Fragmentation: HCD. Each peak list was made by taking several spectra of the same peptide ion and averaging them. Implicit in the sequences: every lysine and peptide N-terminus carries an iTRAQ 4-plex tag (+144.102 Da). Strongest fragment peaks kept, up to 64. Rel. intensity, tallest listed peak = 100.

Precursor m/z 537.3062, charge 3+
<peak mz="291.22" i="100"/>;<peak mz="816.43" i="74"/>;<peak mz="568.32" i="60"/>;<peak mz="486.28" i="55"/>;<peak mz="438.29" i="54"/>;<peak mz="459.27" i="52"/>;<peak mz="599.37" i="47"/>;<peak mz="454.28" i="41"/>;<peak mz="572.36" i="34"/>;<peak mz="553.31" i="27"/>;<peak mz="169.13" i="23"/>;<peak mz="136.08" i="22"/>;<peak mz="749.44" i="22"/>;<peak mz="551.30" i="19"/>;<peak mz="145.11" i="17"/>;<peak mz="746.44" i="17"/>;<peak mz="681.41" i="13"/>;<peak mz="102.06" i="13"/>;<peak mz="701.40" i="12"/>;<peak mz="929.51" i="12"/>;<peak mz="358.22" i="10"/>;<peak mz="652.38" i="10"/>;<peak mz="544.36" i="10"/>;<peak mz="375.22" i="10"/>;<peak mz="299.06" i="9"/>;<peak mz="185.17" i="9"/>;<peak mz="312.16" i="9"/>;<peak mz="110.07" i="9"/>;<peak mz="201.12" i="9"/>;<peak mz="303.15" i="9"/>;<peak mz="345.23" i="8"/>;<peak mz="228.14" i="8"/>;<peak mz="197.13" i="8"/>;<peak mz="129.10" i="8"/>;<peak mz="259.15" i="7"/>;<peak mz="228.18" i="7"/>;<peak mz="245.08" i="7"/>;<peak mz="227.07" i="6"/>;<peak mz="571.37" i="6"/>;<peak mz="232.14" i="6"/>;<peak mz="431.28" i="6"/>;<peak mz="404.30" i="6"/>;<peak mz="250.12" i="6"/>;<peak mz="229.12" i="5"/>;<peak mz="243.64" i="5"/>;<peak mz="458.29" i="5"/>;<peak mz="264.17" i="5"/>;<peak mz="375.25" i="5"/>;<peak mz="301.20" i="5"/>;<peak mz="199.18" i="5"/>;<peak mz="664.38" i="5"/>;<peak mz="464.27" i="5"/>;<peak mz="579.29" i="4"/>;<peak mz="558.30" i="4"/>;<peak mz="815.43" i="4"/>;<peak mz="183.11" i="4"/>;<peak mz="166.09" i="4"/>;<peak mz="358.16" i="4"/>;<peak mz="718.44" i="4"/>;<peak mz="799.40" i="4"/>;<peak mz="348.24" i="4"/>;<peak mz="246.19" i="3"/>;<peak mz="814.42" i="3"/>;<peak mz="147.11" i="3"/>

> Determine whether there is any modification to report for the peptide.
None.

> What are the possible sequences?
SLNIEDLINYK [99%]

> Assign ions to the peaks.
mz,ion
291.22,y1
454.28,y2
568.32,y3
681.41,y4
232.14,b1
345.23,b2
459.27,b3
572.36,b4
701.40,b5
816.43,b6
929.51,b7
551.30,y3-NH3
664.38,y4-NH3
799.40,b6-NH3
431.28,a3
544.36,a4
201.12,int DL-CO
227.07,int ED-H2O
228.14,int LN
229.12,int DL
245.08,int ED
358.16,int IED
102.06,immonium E
136.08,immonium Y
145.11,intact tag

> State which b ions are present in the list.
b1, b2, b3, b4, b5, b6 and b7.

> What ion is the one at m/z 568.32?
It is y3 at m/z 568.32: the last 3 residues (NYK), charge 1+.

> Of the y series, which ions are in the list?
y1, y2, y3 and y4.